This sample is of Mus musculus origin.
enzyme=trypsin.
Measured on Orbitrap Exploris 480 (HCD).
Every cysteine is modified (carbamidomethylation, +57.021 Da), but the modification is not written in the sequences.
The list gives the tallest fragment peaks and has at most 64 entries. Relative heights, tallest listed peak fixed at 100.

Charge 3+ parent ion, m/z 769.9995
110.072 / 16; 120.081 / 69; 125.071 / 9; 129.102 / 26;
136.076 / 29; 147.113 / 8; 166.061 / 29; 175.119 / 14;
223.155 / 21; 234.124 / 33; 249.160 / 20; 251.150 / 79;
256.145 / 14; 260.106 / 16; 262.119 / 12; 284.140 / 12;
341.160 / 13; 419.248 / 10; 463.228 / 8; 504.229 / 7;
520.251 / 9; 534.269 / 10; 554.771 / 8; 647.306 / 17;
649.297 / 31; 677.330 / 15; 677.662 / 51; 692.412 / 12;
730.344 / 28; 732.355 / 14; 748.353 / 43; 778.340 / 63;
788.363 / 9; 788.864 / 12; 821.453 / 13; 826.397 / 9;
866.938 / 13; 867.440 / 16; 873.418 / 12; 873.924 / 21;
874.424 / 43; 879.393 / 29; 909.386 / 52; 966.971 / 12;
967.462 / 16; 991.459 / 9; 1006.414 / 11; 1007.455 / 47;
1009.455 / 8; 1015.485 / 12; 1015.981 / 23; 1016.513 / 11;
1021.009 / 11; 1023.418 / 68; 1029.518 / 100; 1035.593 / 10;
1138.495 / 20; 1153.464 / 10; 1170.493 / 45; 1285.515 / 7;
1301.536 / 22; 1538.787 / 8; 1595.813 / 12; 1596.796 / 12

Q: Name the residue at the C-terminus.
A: Arginine [R].

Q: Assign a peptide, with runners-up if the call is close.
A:
  KM(ox)EELTMQMFNMEDDMLR: 0.99

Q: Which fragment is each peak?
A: immonium F (120.081), y1 (175.119), int FN-CO (234.124), int MQ (260.106), int FN (262.119), y3 (419.248), b8(2+) (504.229), y4 (534.269), b5 (647.306), y5 (649.297), b6-H2O (730.344), b6 (748.353), y6 (778.340), b7 (879.393), y7 (909.386), b8 (1007.455), y8 (1023.418), b9 (1138.495), y9-NH3 (1153.464), y9 (1170.493), y10 (1301.536)
Probable co-eluting peptide: LHPEVHGPYQDTLEFLLGSR/3 at m/z 770.06, with b2 (251.150), y6 (692.412), y7 (821.453), y13 (1538.787), y14 (1595.813)